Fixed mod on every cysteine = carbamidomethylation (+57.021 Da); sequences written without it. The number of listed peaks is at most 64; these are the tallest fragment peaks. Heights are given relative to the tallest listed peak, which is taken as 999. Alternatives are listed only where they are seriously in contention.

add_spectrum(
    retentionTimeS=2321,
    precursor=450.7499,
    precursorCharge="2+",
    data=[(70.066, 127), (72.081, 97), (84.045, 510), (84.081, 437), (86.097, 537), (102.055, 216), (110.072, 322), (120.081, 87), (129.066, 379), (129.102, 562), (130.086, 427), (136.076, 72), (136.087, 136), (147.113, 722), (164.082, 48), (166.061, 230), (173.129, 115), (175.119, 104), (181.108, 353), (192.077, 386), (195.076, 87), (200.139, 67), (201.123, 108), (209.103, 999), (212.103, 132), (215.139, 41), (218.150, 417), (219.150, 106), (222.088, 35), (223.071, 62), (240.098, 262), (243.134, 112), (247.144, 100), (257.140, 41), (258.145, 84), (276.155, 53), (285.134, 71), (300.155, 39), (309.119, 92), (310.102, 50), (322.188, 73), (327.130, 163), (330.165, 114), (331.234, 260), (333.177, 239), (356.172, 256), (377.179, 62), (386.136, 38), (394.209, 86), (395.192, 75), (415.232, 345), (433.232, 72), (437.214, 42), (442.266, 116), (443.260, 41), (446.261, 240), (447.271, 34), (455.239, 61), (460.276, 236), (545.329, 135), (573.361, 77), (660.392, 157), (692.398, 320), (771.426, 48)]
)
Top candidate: AHFVLGEK
Estimated confidence: 99%
Close rivals: none found
Modified residues: none; Calculated monoisotopic mass: 899.4865 Da; Matched intensity: 61%; Backbone bonds with an ion: 7 of 7; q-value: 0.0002; Source protein: Galactokinase (galK, D8DYQ9); Position in protein: 270-277; Protein's organism: Segatella baroniae; Precursor neutral mass: 899.485 Da; Stretches of unproven order: none
Peak labels: 209.103 is b2 | 147.113 is y1 | 129.102 is y1-H2O | 86.097 is immonium L/I | 84.045 is immonium E-H2O | 84.081 is immonium K-NH3 | 130.086 is y1-NH3 | 181.108 is a2 | 415.232 is y7^2 | 110.072 is immonium H | 692.398 is y6 | 356.172 is b3 | 446.261 is y4 | 333.177 is y3 | 102.055 is immonium E | 545.329 is y5 | 219.150 is internal FV-CO | 247.144 is internal FV | 72.081 is immonium V | 120.081 is immonium F | 258.145 is y2-H2O | 285.134 is internal HF | 455.239 is b4 | 276.155 is y2 | 257.140 is internal HF-CO | 300.155 is internal LGE

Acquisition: The sample derives from Segatella baroniae B14. Sample details: strain: B14; material: cells; medium: M2-B. Cleavage enzyme: trypsin. Data were collected with HCD fragmentation on Q Exactive HF.